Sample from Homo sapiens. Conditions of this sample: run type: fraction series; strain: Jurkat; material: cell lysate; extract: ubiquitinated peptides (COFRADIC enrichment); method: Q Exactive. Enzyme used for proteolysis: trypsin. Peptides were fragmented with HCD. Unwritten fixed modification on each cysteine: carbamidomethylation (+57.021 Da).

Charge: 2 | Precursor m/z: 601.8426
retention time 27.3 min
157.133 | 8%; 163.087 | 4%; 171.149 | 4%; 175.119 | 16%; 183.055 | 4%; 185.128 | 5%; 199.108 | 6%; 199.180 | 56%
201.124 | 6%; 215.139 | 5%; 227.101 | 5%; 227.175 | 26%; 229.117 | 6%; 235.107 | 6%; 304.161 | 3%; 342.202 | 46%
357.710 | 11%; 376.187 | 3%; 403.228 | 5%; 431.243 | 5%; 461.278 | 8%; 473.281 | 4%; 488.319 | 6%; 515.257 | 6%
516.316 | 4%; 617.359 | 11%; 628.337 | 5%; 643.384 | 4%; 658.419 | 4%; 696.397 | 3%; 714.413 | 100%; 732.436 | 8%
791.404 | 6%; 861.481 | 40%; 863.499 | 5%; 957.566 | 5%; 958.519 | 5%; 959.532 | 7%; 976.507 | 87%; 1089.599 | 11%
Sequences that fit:
  LLN[Deamidated]FPTIVER - near certain
PTMs: deamidation on N3
Formula: C56H91N13O16
Calculated monoisotopic mass: 1201.6707 Da
Matched intensity: 81%
Bonds covered: 9 of 9
Protein match: ATPase GET3 (GET3, O43681)
Location: 176-185
Taxon: Homo sapiens
Peak annotations:
157.133 | 8% [?]; 163.087 | 4% [?]; 171.149 | 4% [?]; 175.119 | 16% [y1]; 183.055 | 4% [?]; 185.128 | 5% [?]; 199.108 | 6% [internal PT]; 199.180 | 56% [a2]
201.124 | 6% [internal LN[Deamidated]-CO]; 215.139 | 5% [internal TI]; 227.101 | 5% [?]; 227.175 | 26% [b2]; 229.117 | 6% [internal LN[Deamidated]]; 235.107 | 6% [?]; 304.161 | 3% [y2]; 342.202 | 46% [b3]
357.710 | 11% [y6²⁺]; 376.187 | 3% [internal LN[Deamidated]F]; 403.228 | 5% [y3]; 431.243 | 5% [y7²⁺]; 461.278 | 8% [?]; 473.281 | 4% [?]; 488.319 | 6% [?]; 515.257 | 6% [?]
516.316 | 4% [y4]; 617.359 | 11% [y5]; 628.337 | 5% [?]; 643.384 | 4% [?]; 658.419 | 4% [?]; 696.397 | 3% [y6-H2O]; 714.413 | 100% [y6]; 732.436 | 8% [?]
791.404 | 6% [?]; 861.481 | 40% [y7]; 863.499 | 5% [?]; 957.566 | 5% [?]; 958.519 | 5% [?]; 959.532 | 7% [?]; 976.507 | 87% [y8]; 1089.599 | 11% [y9]